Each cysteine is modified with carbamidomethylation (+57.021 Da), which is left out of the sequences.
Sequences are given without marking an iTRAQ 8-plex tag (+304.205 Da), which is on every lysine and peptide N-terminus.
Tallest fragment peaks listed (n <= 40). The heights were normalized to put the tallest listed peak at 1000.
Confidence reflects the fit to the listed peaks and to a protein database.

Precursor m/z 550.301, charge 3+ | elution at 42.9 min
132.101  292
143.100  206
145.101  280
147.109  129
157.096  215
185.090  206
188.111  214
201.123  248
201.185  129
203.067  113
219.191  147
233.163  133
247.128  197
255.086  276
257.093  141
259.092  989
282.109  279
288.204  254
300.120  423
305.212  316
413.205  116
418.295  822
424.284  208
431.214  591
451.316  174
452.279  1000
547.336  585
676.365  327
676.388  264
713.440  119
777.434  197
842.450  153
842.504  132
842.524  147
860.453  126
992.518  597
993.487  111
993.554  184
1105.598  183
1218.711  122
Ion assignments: 132.101 y(1) +I, 247.128 y(2) +D, 431.214 y(4) +PS, 418.295 b(1) +I, 547.336 b(2) +E, 676.388 b(3) +E, 777.434 b(4) +T, 992.518 b(6) +TN, 1105.598 b(7) +L, 1218.711 b(8) +I, 413.205 y(4)-18, 860.453 b(5)-18, 282.109 int PSD-18, 300.120 int PSD, 305.212 cleaved tag
Peptide matches:
1. IEETTNLIPSDI, 99%
Mods: only the fixed ones | Chemical formula: C65[13C]7H121N16[15N]O26 | Explained intensity: 45% | Bond coverage: 9 of 11 | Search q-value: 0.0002 | Precursor neutral mass: 1647.881 Da | Order not shown by the fragments: T5-N6, P9-S10

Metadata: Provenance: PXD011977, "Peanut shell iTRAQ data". The sample was sourced from Arachis hypogaea. Proteolytic enzyme: trypsin. The mass spectrometer used for acquisition was TripleTOF 5600.